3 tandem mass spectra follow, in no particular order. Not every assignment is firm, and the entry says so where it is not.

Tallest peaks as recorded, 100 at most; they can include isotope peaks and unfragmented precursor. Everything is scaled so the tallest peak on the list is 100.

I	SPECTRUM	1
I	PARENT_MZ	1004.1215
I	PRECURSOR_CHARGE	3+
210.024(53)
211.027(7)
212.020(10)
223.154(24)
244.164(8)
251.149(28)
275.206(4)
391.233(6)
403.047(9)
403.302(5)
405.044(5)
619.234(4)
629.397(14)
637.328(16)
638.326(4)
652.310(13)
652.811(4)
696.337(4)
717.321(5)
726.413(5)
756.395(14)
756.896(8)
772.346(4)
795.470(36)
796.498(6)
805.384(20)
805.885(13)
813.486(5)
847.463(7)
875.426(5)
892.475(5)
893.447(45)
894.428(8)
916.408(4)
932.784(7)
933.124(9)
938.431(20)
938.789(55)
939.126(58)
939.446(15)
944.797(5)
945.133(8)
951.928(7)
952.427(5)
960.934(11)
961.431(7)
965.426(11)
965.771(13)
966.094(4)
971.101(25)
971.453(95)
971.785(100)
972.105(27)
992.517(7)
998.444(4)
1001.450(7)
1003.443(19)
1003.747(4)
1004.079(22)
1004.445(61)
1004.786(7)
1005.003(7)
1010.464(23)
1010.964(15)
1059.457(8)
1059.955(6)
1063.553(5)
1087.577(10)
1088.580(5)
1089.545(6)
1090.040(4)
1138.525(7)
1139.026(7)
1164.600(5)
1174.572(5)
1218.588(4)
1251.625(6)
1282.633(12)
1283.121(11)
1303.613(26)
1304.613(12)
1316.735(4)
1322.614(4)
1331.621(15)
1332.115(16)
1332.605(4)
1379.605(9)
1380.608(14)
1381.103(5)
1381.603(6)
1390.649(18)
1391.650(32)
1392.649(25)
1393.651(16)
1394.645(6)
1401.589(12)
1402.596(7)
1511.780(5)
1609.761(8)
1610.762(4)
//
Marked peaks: y2 275.206; y3 403.302; y5 629.397; y7 893.447; y8 992.517; y9 1063.553; y10 1164.600; y11 1251.625; y14 1609.761; y14++ 805.384; y23++ 1380.608; b2 251.149; b5 637.328; b7 847.463; b11 1401.589; b18++ 1059.457; y7-H3PO4 795.470; y14-H3PO4 1511.780; y14-H3PO4++ 756.395; y20-H3PO4++ 1138.525; y23-H3PO4++ 1331.621; b10-H3PO4 1174.572; b11-H3PO4 1303.613; b11-H3PO4++ 652.310; b17-H3PO4++ 960.934; b18-H3PO4++ 1010.464; a2 223.154; prec-H3PO4+++ 971.453; b5 M+1 638.326; b11-H3PO4++ M+1 652.811; y14-H3PO4++ M+1 756.896; y14++ M+1 805.885; b17-H3PO4++ M+1 961.431; prec-H3PO4+++ M+1 971.785; prec-H3PO4+++ M+2 972.105; b18-H3PO4++ M+1 1010.964; b18++ M+1 1059.955; y20-H3PO4++ M+1 1139.026; b11-H3PO4 M+1 1304.613; y23-H3PO4++ M+1 1332.115; y23-H3PO4++ M+2 1332.605; y23++ M+1 1381.103; y23++ M+2 1381.603; b11 M+1 1402.596; y14 M+1 1610.762
Best match: HIKEEPLS(+79.97)EEEPC(+57.02)TSTAVPS(+79.97)PEKKK, 99%
Bonds covered: 12 of 24

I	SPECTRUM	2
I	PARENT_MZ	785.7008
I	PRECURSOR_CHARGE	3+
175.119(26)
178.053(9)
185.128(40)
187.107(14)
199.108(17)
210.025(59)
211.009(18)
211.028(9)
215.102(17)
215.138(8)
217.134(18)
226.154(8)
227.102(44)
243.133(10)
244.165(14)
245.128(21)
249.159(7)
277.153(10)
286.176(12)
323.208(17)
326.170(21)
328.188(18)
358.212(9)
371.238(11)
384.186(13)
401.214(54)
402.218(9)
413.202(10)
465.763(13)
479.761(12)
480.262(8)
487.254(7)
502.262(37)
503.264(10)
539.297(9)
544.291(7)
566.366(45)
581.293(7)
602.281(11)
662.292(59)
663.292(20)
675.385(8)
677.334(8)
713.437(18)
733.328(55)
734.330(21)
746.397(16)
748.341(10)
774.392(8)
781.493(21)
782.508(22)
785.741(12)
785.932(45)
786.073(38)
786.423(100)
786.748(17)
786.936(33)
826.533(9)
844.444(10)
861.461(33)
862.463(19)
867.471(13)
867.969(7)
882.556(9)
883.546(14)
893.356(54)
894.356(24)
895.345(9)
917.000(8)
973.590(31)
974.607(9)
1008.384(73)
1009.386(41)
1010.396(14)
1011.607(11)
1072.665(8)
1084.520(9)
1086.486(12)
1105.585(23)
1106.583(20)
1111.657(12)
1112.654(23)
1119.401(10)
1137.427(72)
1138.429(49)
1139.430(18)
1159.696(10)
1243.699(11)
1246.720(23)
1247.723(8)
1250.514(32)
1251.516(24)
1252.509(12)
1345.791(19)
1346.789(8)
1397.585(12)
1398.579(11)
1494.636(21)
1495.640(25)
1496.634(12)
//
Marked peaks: y1 175.119; y3 401.214; y4 502.262; y5 662.292; y6 733.328; y7 893.356; y8 1008.384; y9 1137.427; y10 1250.514; y11 1397.585; y12 1494.636; b2 185.128; b3 286.176; b6 675.385; b7 861.461; b8++ 479.761; b9 1105.585; y3-NH3 384.186; b9-H2O++ 544.291; int. TP 199.108; int. LE-CO 215.138; int. PF-CO 217.134; int. PE 227.102; int. LE 243.133; int. PF 245.128; int. PFL 358.212; int. PFLE 487.254; int. PFLED 602.281; y3 M+1 402.218; b8++ M+1 480.262; y4 M+1 503.264; y5 M+1 663.292; y6 M+1 734.330; b7 M+1 862.463; y7 M+1 894.356; y7 M+2 895.345; y8 M+1 1009.386; y8 M+2 1010.396; b9 M+1 1106.583; y9 M+1 1138.429; y9 M+2 1139.430; y10 M+1 1251.516; y10 M+2 1252.509; y11 M+1 1398.579; y12 M+1 1495.640; y12 M+2 1496.634
Best match: IATFKNWPFLEDC(+57.02)AC(+57.02)TPER, 99%
Bonds covered: 14 of 18

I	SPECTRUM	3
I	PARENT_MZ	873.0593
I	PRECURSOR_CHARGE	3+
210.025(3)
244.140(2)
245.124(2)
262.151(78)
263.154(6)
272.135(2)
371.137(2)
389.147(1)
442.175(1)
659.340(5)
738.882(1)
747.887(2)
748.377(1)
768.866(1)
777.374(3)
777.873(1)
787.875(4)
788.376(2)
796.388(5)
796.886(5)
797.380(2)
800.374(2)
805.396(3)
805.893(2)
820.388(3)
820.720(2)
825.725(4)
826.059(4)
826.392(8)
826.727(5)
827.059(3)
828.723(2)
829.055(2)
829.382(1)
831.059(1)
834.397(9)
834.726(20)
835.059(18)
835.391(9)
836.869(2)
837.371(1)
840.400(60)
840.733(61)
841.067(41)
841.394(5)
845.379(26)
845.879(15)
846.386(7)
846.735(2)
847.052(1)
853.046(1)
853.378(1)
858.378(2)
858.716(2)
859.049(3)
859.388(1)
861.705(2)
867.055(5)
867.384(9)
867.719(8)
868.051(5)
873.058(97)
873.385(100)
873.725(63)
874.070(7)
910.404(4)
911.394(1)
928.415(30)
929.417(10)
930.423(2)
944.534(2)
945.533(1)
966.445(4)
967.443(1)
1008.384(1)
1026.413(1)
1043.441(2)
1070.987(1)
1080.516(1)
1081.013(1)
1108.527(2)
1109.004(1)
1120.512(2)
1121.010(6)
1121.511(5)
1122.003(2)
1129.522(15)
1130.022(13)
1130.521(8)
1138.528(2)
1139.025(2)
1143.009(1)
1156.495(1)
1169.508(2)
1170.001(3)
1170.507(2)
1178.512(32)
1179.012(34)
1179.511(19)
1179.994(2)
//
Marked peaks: no assignments
Best match: no peptide assigned

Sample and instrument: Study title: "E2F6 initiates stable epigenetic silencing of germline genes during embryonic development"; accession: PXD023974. The sample material stems from Mus musculus. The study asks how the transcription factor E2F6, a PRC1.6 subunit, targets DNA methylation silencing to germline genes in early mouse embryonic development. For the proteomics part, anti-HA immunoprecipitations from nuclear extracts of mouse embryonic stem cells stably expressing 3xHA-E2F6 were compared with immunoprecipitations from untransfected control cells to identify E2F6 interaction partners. Analysis was carried out on Q Exactive Plus.